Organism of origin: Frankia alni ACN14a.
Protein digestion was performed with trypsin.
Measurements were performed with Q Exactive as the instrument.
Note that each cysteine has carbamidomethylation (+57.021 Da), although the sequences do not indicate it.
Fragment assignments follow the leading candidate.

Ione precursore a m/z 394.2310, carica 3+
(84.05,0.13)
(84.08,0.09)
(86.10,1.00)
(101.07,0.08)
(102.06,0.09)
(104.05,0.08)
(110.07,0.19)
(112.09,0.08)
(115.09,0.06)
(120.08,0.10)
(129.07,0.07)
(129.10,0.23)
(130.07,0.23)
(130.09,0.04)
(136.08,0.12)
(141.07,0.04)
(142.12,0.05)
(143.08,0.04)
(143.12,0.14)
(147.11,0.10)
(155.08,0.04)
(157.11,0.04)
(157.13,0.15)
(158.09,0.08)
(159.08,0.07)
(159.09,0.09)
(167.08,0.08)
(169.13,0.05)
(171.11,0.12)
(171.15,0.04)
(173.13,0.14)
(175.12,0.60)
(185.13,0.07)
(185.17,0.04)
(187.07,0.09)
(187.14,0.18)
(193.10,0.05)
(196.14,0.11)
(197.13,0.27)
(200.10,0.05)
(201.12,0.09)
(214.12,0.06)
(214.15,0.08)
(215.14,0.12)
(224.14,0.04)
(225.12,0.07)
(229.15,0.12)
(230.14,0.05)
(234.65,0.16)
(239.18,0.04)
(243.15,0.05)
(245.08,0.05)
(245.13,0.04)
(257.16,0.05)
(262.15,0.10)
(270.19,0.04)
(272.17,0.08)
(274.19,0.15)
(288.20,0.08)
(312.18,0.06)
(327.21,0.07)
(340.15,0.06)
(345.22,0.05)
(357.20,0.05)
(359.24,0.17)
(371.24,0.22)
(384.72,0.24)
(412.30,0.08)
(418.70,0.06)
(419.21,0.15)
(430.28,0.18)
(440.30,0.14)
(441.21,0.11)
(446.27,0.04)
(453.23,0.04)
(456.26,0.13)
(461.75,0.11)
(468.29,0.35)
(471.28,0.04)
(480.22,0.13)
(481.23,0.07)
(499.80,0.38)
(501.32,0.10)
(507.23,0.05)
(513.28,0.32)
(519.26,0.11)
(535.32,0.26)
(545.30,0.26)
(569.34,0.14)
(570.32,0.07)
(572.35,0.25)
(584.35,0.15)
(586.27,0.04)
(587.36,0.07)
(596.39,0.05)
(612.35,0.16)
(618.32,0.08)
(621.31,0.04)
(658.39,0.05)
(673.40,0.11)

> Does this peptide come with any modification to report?
Modifications to report: none.

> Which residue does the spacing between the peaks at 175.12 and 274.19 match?
The residue mass of valine (V) is 99.07, which matches the gap of 99.07.

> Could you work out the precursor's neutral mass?
By the relation M = (m/z − 1.00728) × 3, M is 1179.671 Da.

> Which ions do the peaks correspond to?
mz,ion
175.12,y1
274.19,y2
371.24,y3
468.29,y4
234.65,y4 2+
569.34,y5
270.19,b2
456.26,b4
513.28,b5
612.35,b6
357.20,b7 2+
157.11,y1-H2O
158.09,y1-NH3
257.16,y2-NH3
584.35,a6
86.10,Imm-L/I
112.09,Imm-R-NH3

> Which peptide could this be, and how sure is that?
RLADGVTPPVR - confident, 99%

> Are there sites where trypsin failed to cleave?
1: after R1.

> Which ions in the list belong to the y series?
y1, y2, y3, y4 and y5.

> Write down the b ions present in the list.
b2, b4, b5, b6 and b7.

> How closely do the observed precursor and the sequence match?
The computed m/z is 394.2314; the error is therefore -1.0 ppm.